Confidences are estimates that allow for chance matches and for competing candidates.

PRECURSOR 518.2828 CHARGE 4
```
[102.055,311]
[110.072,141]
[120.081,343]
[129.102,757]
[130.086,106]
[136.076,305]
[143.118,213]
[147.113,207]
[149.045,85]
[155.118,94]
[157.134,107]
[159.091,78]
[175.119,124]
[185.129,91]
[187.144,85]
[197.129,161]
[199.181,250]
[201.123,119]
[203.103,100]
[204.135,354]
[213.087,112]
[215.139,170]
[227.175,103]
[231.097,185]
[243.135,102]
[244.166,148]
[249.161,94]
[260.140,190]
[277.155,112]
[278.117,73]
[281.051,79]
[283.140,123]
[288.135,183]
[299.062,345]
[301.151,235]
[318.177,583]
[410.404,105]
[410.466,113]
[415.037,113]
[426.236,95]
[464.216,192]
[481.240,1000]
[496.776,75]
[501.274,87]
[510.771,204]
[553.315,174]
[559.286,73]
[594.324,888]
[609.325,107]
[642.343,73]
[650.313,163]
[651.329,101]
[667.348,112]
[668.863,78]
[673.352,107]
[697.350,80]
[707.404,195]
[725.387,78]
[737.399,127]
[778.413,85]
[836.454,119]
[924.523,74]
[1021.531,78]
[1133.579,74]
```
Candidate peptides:
#1 KSATFDKELLTEILYNGK, near certain
Formula: C94H152N22O30
Monoisotopic mass: 2069.1045 Da
Precursor error: -1.1 ppm
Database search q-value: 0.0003
Stretches of unproven order: K1-D6, E8-L9, L10-T11
Peak labels:
147.113  y1 +K
204.135  y2 +G
318.177  y3 +N
481.240  y4 +Y
594.324  y5 +L
707.404  y6 +I
836.454  y7 +E
650.313  b6
778.413  b7 +K
260.140  b7^3
510.771  b9^2 +EL
129.102  y1-H2O
130.086  y1-NH3
301.151  y3-NH3
464.216  y4-NH3
609.325  b11-NH3^2
673.352  b12-H2O^2
187.144  int(LT-CO)
197.129  int(LT-H2O)
199.181  int(LL-CO)
203.103  int(TE-CO)
213.087  int(TE-H2O)
215.139  int(LT)
227.175  int(LL)
231.097  int(TE)
243.135  int(EL)
249.161  int(LY-CO)
277.155  int(LY)
102.055  imm. E
120.081  imm. F
136.076  imm. Y

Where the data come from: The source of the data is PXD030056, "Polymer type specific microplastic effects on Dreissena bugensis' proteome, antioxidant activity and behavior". Sample: Dreissena rostriformis bugensis. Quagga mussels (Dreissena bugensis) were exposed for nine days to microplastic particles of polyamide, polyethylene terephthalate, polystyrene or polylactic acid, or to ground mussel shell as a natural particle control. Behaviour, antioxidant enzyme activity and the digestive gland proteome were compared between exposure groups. Sample details: material: digestive gland. The digesting enzyme was trypsin. Acquisition instrument: Q Exactive HF-X.